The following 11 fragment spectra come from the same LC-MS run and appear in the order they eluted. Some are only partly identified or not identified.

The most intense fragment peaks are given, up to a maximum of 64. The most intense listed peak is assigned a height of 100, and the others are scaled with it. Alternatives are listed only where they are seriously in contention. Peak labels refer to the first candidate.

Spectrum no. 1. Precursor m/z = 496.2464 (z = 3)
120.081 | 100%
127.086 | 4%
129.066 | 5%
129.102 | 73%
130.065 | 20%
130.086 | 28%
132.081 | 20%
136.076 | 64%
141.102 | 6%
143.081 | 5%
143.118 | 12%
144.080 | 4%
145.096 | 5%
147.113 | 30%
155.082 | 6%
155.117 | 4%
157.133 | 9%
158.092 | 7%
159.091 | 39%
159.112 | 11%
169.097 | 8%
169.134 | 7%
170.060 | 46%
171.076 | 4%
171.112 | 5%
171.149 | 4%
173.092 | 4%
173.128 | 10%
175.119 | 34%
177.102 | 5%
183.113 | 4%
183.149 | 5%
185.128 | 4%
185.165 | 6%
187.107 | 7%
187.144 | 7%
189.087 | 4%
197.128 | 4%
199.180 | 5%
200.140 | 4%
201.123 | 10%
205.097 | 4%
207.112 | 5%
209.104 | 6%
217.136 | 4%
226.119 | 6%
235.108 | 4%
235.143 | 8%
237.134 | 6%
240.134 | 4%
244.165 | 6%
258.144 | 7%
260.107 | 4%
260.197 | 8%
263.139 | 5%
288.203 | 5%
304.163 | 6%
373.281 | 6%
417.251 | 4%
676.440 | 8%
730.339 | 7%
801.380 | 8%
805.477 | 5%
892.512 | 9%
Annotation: 147.113 = y1 | 730.339 = y6 | 801.380 = y7 | 129.102 = y1-H2O | 130.086 = y1-NH3 | 258.144 = y2-H2O | 120.081 = imm. F | 136.076 = imm. Y | 159.091 = imm. W
Ranking:
1. WYVVHAYSGFEK as its M+1 isotope, tentative, 60%

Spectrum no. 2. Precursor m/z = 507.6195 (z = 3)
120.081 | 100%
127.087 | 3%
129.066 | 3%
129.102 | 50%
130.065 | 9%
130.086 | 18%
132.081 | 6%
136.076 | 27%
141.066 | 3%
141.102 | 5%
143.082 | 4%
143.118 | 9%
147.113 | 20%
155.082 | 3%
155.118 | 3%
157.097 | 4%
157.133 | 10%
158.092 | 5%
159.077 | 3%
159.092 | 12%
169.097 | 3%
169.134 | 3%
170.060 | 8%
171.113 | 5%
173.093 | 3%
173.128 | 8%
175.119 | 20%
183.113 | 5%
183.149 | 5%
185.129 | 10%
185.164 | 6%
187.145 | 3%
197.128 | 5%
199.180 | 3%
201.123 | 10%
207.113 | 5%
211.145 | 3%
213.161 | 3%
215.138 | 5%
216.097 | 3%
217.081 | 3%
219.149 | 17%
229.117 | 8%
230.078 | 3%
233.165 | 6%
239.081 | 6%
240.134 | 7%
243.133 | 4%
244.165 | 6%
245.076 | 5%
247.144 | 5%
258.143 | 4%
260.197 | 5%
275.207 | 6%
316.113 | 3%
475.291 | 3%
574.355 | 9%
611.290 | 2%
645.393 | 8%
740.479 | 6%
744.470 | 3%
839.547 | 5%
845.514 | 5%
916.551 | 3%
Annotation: 147.113 = y1 | 275.207 = y2 | 574.355 = y5 | 645.393 = y6 | 744.470 = y7 | 845.514 = y8 | 916.551 = y9 | 247.144 = b2 | 129.102 = y1-H2O | 130.086 = y1-NH3 | 219.149 = a2 | 316.113 = int. DEA | 120.081 = imm. F
Ranking:
1. VFLDEATVAGLEKK as its M+1 isotope, firm, 99%
Modifications: none; Calculated monoisotopic mass: 1518.8294 Da; Matched intensity: 45%; Order not fixed by the main ion series: V1-F2, L3-E5, G10-E12

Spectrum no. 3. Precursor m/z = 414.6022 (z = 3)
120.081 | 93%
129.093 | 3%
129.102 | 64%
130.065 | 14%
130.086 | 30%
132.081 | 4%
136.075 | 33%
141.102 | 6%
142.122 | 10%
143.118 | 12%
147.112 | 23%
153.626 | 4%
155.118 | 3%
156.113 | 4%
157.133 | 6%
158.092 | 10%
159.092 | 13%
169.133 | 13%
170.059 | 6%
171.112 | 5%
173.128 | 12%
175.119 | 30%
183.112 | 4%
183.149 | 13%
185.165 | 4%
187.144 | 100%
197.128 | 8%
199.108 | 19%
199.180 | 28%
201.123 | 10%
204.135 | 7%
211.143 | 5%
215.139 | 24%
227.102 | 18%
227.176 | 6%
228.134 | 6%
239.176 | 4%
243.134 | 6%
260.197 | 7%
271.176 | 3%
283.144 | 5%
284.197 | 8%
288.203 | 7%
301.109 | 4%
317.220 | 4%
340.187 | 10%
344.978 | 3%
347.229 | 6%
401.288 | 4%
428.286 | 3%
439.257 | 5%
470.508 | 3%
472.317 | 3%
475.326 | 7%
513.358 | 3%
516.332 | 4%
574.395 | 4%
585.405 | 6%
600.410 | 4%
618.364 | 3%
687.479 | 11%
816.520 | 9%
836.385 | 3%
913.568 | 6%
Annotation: 147.112 = y1 | 260.197 = y2 | 347.229 = y3 | 475.326 = y4 | 574.395 = y5 | 687.479 = y6 | 816.520 = y7 | 913.568 = y8 | 215.139 = b2 | 129.102 = y1-H2O | 130.086 = y1-NH3 | 197.128 = b2-H2O | 187.144 = a2 | 340.187 = int. LPE | 428.286 = int. LVKS | 439.257 = int. PELV
Ranking:
1. TLLPELVKSLK as its M+1 isotope, firm, 99%
Modifications: none; Calculated monoisotopic mass: 1239.7802 Da; Matched intensity: 40%; Order not fixed by the main ion series: T1-L2

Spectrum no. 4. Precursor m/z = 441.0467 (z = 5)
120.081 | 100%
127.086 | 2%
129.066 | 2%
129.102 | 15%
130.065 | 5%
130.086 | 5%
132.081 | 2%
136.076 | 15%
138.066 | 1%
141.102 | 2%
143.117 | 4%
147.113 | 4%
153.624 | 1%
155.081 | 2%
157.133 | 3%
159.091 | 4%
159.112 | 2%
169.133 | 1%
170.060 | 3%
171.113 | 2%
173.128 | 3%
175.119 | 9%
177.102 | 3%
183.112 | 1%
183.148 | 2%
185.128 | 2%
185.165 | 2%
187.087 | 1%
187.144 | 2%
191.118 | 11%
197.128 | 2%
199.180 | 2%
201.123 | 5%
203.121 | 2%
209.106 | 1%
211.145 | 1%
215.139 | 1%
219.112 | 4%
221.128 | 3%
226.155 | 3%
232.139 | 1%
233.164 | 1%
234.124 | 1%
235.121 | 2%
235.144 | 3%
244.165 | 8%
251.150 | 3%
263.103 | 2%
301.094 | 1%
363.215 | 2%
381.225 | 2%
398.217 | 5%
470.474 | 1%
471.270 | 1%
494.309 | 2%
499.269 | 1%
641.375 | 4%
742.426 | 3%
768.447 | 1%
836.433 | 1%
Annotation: 147.113 = y1 | 244.165 = y2 | 381.225 = y3 | 191.118 = y3++ | 494.309 = y4 | 641.375 = y5 | 742.426 = y6 | 219.112 = b2 | 129.102 = y1-H2O | 130.086 = y1-NH3 | 226.155 = y2-H2O | 363.215 = y3-H2O | 127.086 = int. PG-CO | 129.066 = int. GA | 143.117 = int. GI-CO | 155.081 = int. PG | 171.113 = int. GI | 187.144 = int. IT-CO | 197.128 = int. IT-H2O | 215.139 = int. IT | 235.121 = int. HP | 251.150 = int. LH | 263.103 = int. FD | 398.217 = int. FLH | 499.269 = int. TFLH | 120.081 = imm. F
Ranking:
1. FAPGGIRKGAAGFDITFLHPK as its M+1 isotope, good, 90%
Modifications: none; Calculated monoisotopic mass: 2199.1953 Da; Matched intensity: 69%; Order not fixed by the main ion series: F1-A2, P3-I15

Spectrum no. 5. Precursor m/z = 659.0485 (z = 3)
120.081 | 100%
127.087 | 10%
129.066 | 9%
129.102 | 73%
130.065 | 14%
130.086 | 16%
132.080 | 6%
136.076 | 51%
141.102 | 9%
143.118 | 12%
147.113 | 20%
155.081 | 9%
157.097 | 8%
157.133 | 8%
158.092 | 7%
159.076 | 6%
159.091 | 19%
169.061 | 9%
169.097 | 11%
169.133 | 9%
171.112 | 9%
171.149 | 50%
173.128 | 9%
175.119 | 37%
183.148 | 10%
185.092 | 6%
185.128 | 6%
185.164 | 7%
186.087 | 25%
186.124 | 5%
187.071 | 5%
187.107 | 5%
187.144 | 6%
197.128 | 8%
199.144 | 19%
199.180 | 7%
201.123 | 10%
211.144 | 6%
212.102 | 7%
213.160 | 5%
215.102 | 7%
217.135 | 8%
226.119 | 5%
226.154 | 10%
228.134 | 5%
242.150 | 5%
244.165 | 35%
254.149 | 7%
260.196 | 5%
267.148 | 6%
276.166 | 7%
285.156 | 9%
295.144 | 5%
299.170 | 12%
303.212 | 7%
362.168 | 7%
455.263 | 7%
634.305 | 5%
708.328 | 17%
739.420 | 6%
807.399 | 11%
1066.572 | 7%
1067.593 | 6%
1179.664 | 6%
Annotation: 147.113 = y1 | 244.165 = y2 | 455.263 = y4 | 228.134 = y4++ | 1066.572 = y10 | 1179.664 = y11 | 739.420 = y14++ | 199.144 = b2 | 129.102 = y1-H2O | 130.086 = y1-NH3 | 226.154 = y2-H2O | 171.149 = a2 | 285.156 = int. VGQ | 299.170 = int. GQL
Ranking:
1. VVGQLGQILGPRGLMPNPK as its M+1 isotope, good, 90%
Modifications: none; Calculated monoisotopic mass: 1973.1244 Da; Matched intensity: 32%; Order not fixed by the main ion series: G3-L5, G6-I8, G10-M15, P16-N17

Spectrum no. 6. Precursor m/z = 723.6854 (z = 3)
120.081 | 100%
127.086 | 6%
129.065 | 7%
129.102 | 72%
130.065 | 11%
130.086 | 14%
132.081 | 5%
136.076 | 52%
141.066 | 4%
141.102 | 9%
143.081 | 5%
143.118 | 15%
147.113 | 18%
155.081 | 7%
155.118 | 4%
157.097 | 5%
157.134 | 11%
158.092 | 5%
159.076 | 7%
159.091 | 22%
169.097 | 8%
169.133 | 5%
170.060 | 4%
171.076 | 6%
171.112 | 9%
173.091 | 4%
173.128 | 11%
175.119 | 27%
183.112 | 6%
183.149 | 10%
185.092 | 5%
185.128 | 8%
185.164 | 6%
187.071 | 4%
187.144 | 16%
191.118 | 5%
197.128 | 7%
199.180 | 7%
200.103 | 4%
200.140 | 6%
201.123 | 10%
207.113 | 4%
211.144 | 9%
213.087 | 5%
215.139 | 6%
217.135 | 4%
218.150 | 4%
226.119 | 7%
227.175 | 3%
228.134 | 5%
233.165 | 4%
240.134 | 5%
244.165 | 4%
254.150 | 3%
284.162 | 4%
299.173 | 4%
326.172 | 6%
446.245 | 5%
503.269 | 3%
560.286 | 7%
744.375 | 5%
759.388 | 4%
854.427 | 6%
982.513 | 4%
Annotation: 147.113 = y1 | 218.150 = y2 | 446.245 = y4 | 503.269 = y5 | 560.286 = y6 | 759.388 = y8 | 129.102 = y1-H2O | 130.086 = y1-NH3 | 200.140 = y2-H2O | 201.123 = y2-NH3 | 171.076 = b2-H2O | 299.173 = b3-H2O | 326.172 = int. PDL | 120.081 = imm. F
Ranking:
1. STKPDLIFFGGMDAQGGPMAK as its M+1 isotope, fair, 80%

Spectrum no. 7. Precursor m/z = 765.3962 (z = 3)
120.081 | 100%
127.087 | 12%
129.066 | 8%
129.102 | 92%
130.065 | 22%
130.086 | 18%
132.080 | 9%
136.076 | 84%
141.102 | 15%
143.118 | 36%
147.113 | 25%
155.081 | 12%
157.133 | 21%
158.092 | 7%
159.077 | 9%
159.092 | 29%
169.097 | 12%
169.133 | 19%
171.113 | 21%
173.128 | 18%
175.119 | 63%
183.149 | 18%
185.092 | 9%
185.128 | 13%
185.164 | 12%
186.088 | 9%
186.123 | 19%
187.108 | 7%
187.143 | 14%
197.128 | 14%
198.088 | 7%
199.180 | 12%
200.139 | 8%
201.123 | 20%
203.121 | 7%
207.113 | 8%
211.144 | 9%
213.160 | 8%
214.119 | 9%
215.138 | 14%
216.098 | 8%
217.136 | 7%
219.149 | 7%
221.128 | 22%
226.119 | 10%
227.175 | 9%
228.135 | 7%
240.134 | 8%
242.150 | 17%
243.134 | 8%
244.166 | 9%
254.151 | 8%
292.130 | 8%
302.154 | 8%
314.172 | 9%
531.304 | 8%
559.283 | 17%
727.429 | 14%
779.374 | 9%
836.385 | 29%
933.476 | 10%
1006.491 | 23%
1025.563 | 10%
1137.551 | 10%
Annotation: 175.119 = y1 | 559.283 = y5 | 779.374 = y7 | 836.385 = y8 | 1006.491 = y10 | 1137.551 = y11 | 531.304 = b4 | 727.429 = b6 | 158.092 = y1-NH3 | 127.087 = b2-NH3++ | 1025.563 = b9-H2O | 228.135 = int. GLG | 302.154 = int. LMG | 120.081 = imm. F | 136.076 = imm. Y
Ranking:
1. RLNFPVTNTLMGLGGYPATDR as its M+1 isotope, good, 90%
Modifications: none; Calculated monoisotopic mass: 2292.1685 Da; Matched intensity: 36%; Order not fixed by the main ion series: R1-F4, P5-V6, T7-L10, G12-L13, G15-Y16, P17-D20

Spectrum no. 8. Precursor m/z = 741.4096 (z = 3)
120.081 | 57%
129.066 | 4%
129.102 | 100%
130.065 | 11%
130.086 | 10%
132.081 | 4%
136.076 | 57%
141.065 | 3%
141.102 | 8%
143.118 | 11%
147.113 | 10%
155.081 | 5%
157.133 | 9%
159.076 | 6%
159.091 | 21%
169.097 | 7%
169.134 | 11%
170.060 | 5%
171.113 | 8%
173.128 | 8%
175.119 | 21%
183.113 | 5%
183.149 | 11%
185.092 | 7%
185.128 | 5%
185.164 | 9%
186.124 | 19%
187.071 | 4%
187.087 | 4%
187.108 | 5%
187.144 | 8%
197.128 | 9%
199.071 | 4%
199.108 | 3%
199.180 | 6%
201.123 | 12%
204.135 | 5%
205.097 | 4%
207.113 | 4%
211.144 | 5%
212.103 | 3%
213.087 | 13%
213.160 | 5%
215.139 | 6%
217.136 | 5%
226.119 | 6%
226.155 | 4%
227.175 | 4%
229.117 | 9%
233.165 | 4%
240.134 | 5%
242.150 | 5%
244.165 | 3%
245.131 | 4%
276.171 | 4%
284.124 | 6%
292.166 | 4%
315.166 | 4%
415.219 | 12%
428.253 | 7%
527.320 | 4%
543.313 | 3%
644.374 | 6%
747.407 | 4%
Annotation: 415.219 = y4 | 543.313 = y5 | 747.407 = y7 | 171.113 = b2 | 428.253 = b4 | 527.320 = b5 | 185.128 = y2-H2O | 141.102 = b3-H2O++ | 143.118 = a2 | 284.124 = int. PDA | 315.166 = int. GKE | 120.081 = imm. F | 136.076 = imm. Y
Ranking:
1. IGKEVIESVYKDIGFKPDAL as its M+1 isotope, fair, 70%

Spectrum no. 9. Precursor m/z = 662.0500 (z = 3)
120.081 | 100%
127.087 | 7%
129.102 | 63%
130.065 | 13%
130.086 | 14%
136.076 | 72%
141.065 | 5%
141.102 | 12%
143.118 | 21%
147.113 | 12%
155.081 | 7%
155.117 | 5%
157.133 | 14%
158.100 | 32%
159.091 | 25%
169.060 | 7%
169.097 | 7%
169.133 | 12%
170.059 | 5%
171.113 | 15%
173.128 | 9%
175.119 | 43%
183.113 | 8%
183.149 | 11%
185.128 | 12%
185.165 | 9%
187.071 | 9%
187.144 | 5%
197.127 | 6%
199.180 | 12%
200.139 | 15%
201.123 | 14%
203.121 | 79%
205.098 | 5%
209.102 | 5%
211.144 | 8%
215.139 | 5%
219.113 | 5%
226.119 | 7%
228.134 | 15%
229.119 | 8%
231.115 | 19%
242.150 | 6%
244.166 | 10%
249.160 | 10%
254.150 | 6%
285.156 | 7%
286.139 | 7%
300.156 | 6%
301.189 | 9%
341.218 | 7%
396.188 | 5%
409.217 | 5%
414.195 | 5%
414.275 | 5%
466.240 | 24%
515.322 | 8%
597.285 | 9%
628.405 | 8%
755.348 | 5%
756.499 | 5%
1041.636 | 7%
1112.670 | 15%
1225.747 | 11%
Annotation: 147.113 = y1 | 244.166 = y2 | 301.189 = y3 | 414.275 = y4 | 515.322 = y5 | 628.405 = y6 | 756.499 = y7 | 1041.636 = y10 | 1112.670 = y11 | 1225.747 = y12 | 231.115 = b2 | 129.102 = y1-H2O | 130.086 = y1-NH3 | 249.160 = y5-H2O++ | 203.121 = a2 | 285.156 = int. GIN | 286.139 = int. VEG | 300.156 = int. EGI | 341.218 = int. INI
Ranking:
1. MVEGINILADAVKITLGPK as its M+2 isotope, good, 90%
2. MVEGIN[Deamidated]ILADAVKITLGPK as its M+1 isotope, speculative, 10%
A deamidated peptide is hard to tell from a heavier isotope of the unmodified one.
Modifications: none; Calculated monoisotopic mass: 1981.1282 Da; Matched intensity: 32%; Order not fixed by the main ion series: M1-V2, E3-I7, D10-V12

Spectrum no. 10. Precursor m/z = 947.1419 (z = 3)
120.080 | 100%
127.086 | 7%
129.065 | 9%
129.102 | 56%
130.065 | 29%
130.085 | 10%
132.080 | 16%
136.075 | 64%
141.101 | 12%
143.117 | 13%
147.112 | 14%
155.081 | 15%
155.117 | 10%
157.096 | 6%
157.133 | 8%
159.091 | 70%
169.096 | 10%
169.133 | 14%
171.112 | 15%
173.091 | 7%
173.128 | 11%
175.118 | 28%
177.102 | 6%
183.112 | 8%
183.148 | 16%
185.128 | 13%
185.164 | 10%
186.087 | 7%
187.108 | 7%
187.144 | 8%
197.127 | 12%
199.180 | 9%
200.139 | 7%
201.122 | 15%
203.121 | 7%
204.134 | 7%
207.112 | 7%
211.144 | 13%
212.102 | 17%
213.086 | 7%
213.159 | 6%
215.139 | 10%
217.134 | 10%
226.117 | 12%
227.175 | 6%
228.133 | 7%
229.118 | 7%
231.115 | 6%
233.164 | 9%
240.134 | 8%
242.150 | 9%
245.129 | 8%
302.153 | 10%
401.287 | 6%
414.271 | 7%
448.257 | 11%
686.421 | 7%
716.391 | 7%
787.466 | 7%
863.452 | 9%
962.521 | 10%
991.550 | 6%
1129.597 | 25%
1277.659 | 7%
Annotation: 175.118 = y1 | 401.287 = y3 | 686.421 = y6 | 787.466 = y7 | 1129.597 = y10 | 716.391 = b7 | 863.452 = b8 | 962.521 = b9 | 1277.659 = b12 | 127.086 = b2-NH3++ | 120.080 = imm. F | 159.091 = imm. W
Ranking:
1. LRGGGFQFVISDWN[Deamidated]MPNMTGIDLLR as its M+1 isotope, fair, 65%
2. LRGGGFQFVISDWNMPNMTGIDLLR as its M+2 isotope, speculative, 20%
A deamidated peptide is hard to tell from a heavier isotope of the unmodified one.

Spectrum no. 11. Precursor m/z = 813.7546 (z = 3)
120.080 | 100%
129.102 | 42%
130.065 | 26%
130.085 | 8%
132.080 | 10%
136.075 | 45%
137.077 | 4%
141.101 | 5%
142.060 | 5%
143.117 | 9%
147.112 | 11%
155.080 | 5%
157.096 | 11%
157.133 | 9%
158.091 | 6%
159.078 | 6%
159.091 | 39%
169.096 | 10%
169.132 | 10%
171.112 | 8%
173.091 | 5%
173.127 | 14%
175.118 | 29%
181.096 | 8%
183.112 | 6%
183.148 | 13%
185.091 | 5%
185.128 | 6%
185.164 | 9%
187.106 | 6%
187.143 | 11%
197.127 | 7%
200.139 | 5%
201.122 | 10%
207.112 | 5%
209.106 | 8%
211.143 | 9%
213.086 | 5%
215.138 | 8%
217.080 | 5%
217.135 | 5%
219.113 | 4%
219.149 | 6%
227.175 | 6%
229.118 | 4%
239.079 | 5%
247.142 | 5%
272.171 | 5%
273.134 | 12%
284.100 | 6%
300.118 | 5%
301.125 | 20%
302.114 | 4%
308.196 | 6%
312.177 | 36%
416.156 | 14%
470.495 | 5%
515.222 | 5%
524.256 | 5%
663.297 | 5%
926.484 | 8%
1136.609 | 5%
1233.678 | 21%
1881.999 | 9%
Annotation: 175.118 = y1 | 312.177 = y2 | 524.256 = y4 | 926.484 = y8 | 1136.609 = y10 | 1233.678 = y11 | 301.125 = b2 | 416.156 = b3 | 515.222 = b4 | 158.091 = y1-NH3 | 284.100 = b2-NH3 | 273.134 = a2 | 157.133 = int. LA-CO | 173.127 = int. LS-CO | 183.112 = int. LS-H2O | 183.148 = int. LP-CO | 185.091 = int. PD-CO | 185.128 = int. LA | 187.143 = int. TL-CO | 197.127 = int. TL-H2O | 201.122 = int. LS | 211.143 = int. LP | 213.086 = int. PD | 215.138 = int. TL | 217.080 = int. SE | 219.113 = int. AF | 219.149 = int. VF-CO | 227.175 = int. IL | 247.142 = int. VF | 302.114 = int. WD | 308.196 = int. LPP | 120.080 = imm. F | 159.091 = imm. W
Ranking:
1. NWDVFLSETLPPILAAFPDHR as its M+1 isotope, good, 90%
Modifications: none; Calculated monoisotopic mass: 2437.2430 Da; Matched intensity: 59%; Order not fixed by the main ion series: N1-W2, F5-L10, P12-I13, L14-F17, P18-D19

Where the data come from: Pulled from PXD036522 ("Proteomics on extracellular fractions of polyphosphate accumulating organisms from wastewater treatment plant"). Freeze-dried biomass EPS extracted in 0.1 M NaOH at 80 °C, dialysed; bead beating in B-PER/TEAB, acetone precipitation, DTT/IAA, trypsin, Oasis HLB cleanup; label-free DDA shotgun proteomics on EASY nLC 1200 with Q Exactive Plus. The proteins underwent trypsin digestion. The peptide ions were fragmented by HCD.